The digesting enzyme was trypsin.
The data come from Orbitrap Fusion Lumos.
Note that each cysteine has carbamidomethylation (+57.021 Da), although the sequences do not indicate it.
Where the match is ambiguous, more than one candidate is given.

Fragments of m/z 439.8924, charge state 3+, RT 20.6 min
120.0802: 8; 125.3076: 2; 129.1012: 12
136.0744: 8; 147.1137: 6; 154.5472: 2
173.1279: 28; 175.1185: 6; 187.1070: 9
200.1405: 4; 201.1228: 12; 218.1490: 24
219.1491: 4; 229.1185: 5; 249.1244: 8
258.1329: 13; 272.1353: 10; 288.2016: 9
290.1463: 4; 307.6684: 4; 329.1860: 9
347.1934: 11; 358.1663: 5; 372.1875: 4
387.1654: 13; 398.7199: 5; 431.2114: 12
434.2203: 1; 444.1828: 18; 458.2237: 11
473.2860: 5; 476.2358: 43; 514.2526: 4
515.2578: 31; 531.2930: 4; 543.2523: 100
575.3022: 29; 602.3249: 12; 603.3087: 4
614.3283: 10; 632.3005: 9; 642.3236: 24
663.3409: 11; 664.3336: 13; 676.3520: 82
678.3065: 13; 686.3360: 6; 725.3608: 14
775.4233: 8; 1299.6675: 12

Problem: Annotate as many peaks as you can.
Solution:
  147.1137 y(1) +K
  218.1490 y(2) +A
  347.1934 y(3) +E
  476.2358 y(4) +E
  575.3022 y(5) +V
  676.3520 y(6) +T
  775.4233 y(7) +V
  272.1353 b(2) +DR
  387.1654 b(3) +N[Deamidated]
  444.1828 b(4) +G
  543.2523 b(5) +V
  642.3236 b(6) +V
  372.1875 b(7) 2+ +T
  129.1012 y(1)-H2O
  200.1405 y(2)-H2O
  201.1228 y(2)-NH3
  329.1860 y(3)-H2O
  458.2237 y(4)-H2O
  515.2578 y(10)-NH3 2+
  725.3608 b(7)-H2O
  614.3283 a(6)
  434.2203 p-NH3 3+
  229.1185 internal VE

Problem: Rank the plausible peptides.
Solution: DRN[Deamidated]GVVTVEEAK
Match confidence: 98%
Other candidates: none found